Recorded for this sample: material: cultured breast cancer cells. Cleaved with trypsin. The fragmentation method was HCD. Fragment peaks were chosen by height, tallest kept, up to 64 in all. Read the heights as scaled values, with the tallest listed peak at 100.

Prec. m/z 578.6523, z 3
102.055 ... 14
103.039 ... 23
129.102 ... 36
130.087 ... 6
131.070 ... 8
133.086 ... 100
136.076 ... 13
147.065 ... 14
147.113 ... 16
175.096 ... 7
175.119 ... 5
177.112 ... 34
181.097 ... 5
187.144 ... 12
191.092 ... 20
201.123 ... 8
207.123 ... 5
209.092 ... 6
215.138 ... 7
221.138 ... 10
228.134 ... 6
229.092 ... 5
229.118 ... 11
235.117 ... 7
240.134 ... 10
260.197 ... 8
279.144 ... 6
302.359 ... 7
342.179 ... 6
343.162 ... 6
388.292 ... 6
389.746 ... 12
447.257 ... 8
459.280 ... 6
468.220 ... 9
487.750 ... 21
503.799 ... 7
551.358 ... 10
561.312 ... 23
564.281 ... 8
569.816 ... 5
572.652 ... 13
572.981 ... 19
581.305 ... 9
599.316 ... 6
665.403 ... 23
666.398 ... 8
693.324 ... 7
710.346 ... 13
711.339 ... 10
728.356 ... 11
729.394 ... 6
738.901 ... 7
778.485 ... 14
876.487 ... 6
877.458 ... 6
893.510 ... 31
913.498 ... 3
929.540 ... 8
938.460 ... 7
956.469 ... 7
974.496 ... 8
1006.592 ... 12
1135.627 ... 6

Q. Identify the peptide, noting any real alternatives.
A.
1. EKNNLEIDLNYKLK | 99%

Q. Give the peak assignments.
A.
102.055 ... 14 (a1)
103.039 ... 23 (n/a)
129.102 ... 36 (y1-18)
130.087 ... 6 (y1-17)
131.070 ... 8 (n/a)
133.086 ... 100 (n/a)
136.076 ... 13 (immonium Y)
147.065 ... 14 (n/a)
147.113 ... 16 (y1)
175.096 ... 7 (n/a)
175.119 ... 5 (n/a)
177.112 ... 34 (n/a)
181.097 ... 5 (n/a)
187.144 ... 12 (n/a)
191.092 ... 20 (n/a)
201.123 ... 8 (int(ID-28))
207.123 ... 5 (n/a)
209.092 ... 6 (n/a)
215.138 ... 7 (n/a)
221.138 ... 10 (n/a)
228.134 ... 6 (int(NL))
229.092 ... 5 (int(NN))
229.118 ... 11 (int(ID))
235.117 ... 7 (n/a)
240.134 ... 10 (b2-18)
260.197 ... 8 (y2)
279.144 ... 6 (n/a)
302.359 ... 7 (n/a)
342.179 ... 6 (int(NNL))
343.162 ... 6 (int(DLN))
388.292 ... 6 (y3)
389.746 ... 12 (y6^2)
447.257 ... 8 (y7^2)
459.280 ... 6 (n/a)
468.220 ... 9 (b4-18)
487.750 ... 21 (n/a)
503.799 ... 7 (y8^2)
551.358 ... 10 (y4)
561.312 ... 23 (n/a)
564.281 ... 8 (n/a)
569.816 ... 5 (n/a)
572.652 ... 13 (prec-18^3)
572.981 ... 19 (prec-17^3)
581.305 ... 9 (b5-18)
599.316 ... 6 (b5)
665.403 ... 23 (y5)
666.398 ... 8 (n/a)
693.324 ... 7 (n/a)
710.346 ... 13 (b6-18)
711.339 ... 10 (b6-17)
728.356 ... 11 (b6)
729.394 ... 6 (n/a)
738.901 ... 7 (y12^2)
778.485 ... 14 (y6)
876.487 ... 6 (y7-17)
877.458 ... 6 (n/a)
893.510 ... 31 (y7)
913.498 ... 3 (n/a)
929.540 ... 8 (n/a)
938.460 ... 7 (b8-18)
956.469 ... 7 (b8)
974.496 ... 8 (n/a)
1006.592 ... 12 (y8)
1135.627 ... 6 (y9)

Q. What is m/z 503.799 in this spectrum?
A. The ion y8^2 accounts for m/z 503.799: the last 8 residues (IDLNYKLK), charge 2+.

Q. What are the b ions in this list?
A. b5, b6 and b8.

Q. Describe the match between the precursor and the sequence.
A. With a calculated m/z of 578.6526, the error comes to -0.5 ppm.